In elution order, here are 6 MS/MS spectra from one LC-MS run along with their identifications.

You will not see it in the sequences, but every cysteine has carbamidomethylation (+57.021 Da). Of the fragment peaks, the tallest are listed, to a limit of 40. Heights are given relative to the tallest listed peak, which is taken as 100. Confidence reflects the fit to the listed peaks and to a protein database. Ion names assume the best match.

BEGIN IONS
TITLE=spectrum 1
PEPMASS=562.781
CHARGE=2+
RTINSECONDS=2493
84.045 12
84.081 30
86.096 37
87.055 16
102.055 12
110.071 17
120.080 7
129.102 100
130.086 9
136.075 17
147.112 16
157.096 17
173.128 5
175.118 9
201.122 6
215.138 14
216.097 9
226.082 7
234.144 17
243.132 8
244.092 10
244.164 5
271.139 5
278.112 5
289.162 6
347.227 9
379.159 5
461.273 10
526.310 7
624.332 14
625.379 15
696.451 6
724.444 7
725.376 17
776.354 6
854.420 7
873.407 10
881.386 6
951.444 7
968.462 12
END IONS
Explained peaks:
| m/z | ion |
|---|---|
| 129.102 | a2 |
| 86.096 | imm. L/I |
| 84.081 | imm. K-NH3 |
| 234.144 | y2 |
| 157.096 | b2 |
| 136.075 | imm. Y |
| 725.376 | y6 |
| 87.055 | imm. N |
| 147.112 | y1 |
| 624.332 | y5 |
| 84.045 | imm. E-H2O |
| 968.462 | y8 |
| 102.055 | imm. E |
| 244.092 | NE internal |
| 873.407 | b8-H2O |
| 461.273 | y4 |
| 216.097 | NE-CO internal |
| 130.086 | y1-NH3 |
| 347.227 | y3 |
| 854.420 | y7 |
| 226.082 | NE-H2O internal |
| 951.444 | y8-NH3 |
| 201.122 | LS internal |
| 173.128 | LS-CO internal |
| 278.112 | YN internal |
| 271.139 | b3 |
| 379.159 | TYN internal |
Interpretation: GVNETYNLSK (prob. 99%)

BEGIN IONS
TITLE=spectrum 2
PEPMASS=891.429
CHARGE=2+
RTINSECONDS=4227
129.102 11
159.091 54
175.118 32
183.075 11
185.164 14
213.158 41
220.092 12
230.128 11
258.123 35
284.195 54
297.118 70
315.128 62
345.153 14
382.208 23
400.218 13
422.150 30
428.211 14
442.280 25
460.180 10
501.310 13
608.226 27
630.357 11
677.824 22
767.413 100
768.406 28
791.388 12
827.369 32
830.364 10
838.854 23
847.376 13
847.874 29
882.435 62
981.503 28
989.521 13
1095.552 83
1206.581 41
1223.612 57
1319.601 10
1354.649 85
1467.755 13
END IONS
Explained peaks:
| m/z | ion |
|---|---|
| 767.413 | y6 |
| 1354.649 | y11 |
| 1095.552 | y9 |
| 297.118 | b3-H2O |
| 315.128 | b3 |
| 882.435 | y7 |
| 1223.612 | y10 |
| 1206.581 | y10-NH3 |
| 213.158 | IV internal |
| 175.118 | y1 |
| 981.503 | y8 |
| 677.824 | y11++ |
| 428.211 | b4 |
| 185.164 | IV-CO internal |
| 1467.755 | y12 |
| 501.310 | y4 |
| 400.218 | a4 |
| 791.388 | y13++ |
| 630.357 | y5 |
| 183.075 | b2-H2O |
Interpretation: EANIMQNVDHENIVR (prob. 99%)

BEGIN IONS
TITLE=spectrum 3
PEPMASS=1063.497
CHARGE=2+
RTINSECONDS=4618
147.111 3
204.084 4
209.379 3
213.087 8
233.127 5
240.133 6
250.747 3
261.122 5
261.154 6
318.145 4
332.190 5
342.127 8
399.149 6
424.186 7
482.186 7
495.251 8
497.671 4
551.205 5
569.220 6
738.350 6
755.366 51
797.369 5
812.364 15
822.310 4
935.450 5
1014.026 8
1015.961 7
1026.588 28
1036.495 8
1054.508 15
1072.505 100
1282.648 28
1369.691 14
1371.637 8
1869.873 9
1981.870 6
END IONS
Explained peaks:
| m/z | ion |
|---|---|
| 1072.505 | y9 |
| 755.366 | y6 |
| 1282.648 | y11 |
| 1054.508 | b10 |
| 1369.691 | y12 |
| 495.251 | y4 |
| 342.127 | PDE internal |
| 213.087 | PD internal |
| 1036.495 | b10-H2O |
| 1371.637 | b13 |
| 424.186 | YPY internal |
| 399.149 | PDEG internal |
| 738.350 | y6-NH3 |
| 240.133 | b2-H2O |
| 261.154 | y2 |
| 261.122 | YP internal |
| 332.190 | y3 |
| 233.127 | YP-CO internal |
| 318.145 | PGY internal |
| 147.111 | y1 |
Interpretation: EKPDEGTSPIPGYPYYANK (prob. 90%)

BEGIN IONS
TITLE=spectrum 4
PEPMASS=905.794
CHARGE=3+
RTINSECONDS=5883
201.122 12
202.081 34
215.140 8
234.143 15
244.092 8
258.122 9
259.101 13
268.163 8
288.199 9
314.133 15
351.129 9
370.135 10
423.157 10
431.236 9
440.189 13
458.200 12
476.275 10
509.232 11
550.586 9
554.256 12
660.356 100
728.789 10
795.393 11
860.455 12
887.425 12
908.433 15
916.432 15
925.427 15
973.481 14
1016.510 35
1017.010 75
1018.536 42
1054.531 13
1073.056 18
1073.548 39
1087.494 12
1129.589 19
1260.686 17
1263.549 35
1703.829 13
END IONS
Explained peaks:
| m/z | ion |
|---|---|
| 660.356 | y6 |
| 1017.010 | y19++ iso1 |
| 1018.536 | y10 |
| 1073.548 | y20++ iso1 |
| 1016.510 | y19++ |
| 202.081 | b2 |
| 1129.589 | y21++ |
| 1073.056 | y20++ |
| 1260.686 | y12 |
| 916.432 | y17++ |
| 234.143 | y2 |
| 314.133 | PSE internal |
| 259.101 | b3 |
| 440.189 | b5-H2O |
| 1703.829 | y16 |
| 554.256 | b6-NH3 |
| 887.425 | y9-H2O |
| 201.122 | IS internal |
| 458.200 | b5 |
| 795.393 | y15++ |
| 370.135 | b4-NH3 |
| 476.275 | y4 |
Interpretation: SNGQALISLQNDVDNKLSGTPSELSK (prob. 90%)

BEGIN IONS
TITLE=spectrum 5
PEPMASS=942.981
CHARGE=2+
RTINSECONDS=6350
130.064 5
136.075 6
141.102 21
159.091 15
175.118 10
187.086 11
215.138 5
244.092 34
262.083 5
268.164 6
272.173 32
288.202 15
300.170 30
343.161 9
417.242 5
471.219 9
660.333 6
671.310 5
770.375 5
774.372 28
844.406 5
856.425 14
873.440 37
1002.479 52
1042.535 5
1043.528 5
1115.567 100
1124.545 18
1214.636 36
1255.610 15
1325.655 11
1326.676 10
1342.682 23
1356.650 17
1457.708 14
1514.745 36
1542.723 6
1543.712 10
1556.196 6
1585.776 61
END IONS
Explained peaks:
| m/z | ion |
|---|---|
| 1115.567 | y9 |
| 1585.776 | y14 |
| 1002.479 | y8 |
| 873.440 | y7 |
| 1214.636 | y10 |
| 1514.745 | y13 |
| 244.092 | DQ internal |
| 272.173 | a2 |
| 300.170 | b2 |
| 774.372 | y6 |
| 1342.682 | y11 |
| 159.091 | imm. W |
| 288.202 | y2 |
| 856.425 | y7-NH3 |
| 1457.708 | y12 |
| 1325.655 | y11-NH3 |
| 175.118 | y1 |
| 343.161 | DQV internal |
| 660.333 | y5 |
| 770.375 | b7 |
| 671.310 | b6 |
| 417.242 | y3 |
Interpretation: LWAGDQVLEVNNEELR (prob. 90%)

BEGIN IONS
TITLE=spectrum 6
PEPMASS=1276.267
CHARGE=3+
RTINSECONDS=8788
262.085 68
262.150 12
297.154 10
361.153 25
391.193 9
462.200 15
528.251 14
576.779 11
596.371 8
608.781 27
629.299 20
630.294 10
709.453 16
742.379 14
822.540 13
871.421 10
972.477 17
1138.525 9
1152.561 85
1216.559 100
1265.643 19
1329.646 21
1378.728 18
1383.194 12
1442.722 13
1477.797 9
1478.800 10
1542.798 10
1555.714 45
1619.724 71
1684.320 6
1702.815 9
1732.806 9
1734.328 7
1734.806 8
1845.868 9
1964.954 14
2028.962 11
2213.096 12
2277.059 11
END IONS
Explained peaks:
| m/z | ion |
|---|---|
| 1216.559 | y10 |
| 1152.561 | y10-CH4SO |
| 262.085 | b2 |
| 608.781 | y10++ |
| 361.153 | b3 |
| 1329.646 | y11 |
| 629.299 | y5 |
| 1265.643 | y11-CH4SO |
| 1378.728 | y12-CH4SO |
| 972.477 | y8 |
| 462.200 | b4 |
| 742.379 | y6 |
| 528.251 | y4 |
| 1442.722 | y12 |
| 262.150 | y2 |
| 297.154 | b3-CH4SO |
| 871.421 | y7 |
| 1478.800 | y13-CH4SO iso1 |
| 391.193 | y3 |
| 1477.797 | y13-CH4SO |
Interpretation: NM(+15.99)VTSLDDGDFAGLVTFGENADVLLPM(+15.99)TEITHESR (prob. 90%)

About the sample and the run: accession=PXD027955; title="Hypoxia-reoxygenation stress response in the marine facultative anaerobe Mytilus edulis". The specimen is from Mytilus edulis. Experimental condition: material: digestive gland mitochondria; extract: phosphoprotein enrichment; treatment: hypoxia-reoxygenation (10 min anoxia, 15 min reoxygenation). Cleaved with trypsin. Note that the instrument was Q Exactive.